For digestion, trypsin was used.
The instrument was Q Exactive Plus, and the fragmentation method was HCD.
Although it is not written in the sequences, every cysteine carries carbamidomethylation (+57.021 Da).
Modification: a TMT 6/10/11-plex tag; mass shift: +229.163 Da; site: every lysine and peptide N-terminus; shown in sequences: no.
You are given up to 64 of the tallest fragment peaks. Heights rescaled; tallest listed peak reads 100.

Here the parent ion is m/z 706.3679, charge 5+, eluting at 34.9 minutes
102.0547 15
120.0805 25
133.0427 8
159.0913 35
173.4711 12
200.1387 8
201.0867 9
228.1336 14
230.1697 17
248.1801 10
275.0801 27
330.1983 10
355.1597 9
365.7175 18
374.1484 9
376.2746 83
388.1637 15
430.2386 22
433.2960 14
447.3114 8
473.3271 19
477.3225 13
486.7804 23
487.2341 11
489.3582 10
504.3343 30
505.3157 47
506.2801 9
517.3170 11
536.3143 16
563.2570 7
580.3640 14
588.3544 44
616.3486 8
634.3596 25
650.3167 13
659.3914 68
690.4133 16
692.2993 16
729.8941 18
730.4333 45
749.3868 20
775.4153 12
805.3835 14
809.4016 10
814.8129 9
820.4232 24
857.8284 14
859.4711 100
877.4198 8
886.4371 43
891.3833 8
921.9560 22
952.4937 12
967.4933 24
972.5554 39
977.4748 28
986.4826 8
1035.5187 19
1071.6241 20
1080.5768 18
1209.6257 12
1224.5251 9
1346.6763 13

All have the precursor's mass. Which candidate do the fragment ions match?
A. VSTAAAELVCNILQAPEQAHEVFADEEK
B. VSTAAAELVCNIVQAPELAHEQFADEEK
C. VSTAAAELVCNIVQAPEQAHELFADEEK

(C)
Count of matched b and y ions: 14 for A, 16 for B and 19 for C.

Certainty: confident, 99%
Assignments:
ion	m/z
b7	859.4711
y1	376.2746
b5	659.3914
y2	505.3157
b6	730.4333
b4	588.3544
y13++	886.4371
b8	972.5554
y15-NH3++	977.4748
internal CN	275.0801
immonium F	120.0805
y3	634.3596
y6	967.4933
y5	820.4232
y14++	921.9560
y4	749.3868
b9	1071.6241
y16++	1035.5187
y7	1080.5768
cleaved tag	230.1697
internal PEQAHE	692.2993
internal CNI	388.1637
immonium E	102.0547
internal NI	228.1336
y9	1346.6763
y8	1209.6257
b3	517.3170
internal LVCN	487.2341
internal VCN	374.1484
internal PEQ	355.1597
internal AE	201.0867
internal NI-CO	200.1387
y3-H2O	616.3486
immonium C(cam)	133.0427
internal PEQAH	563.2570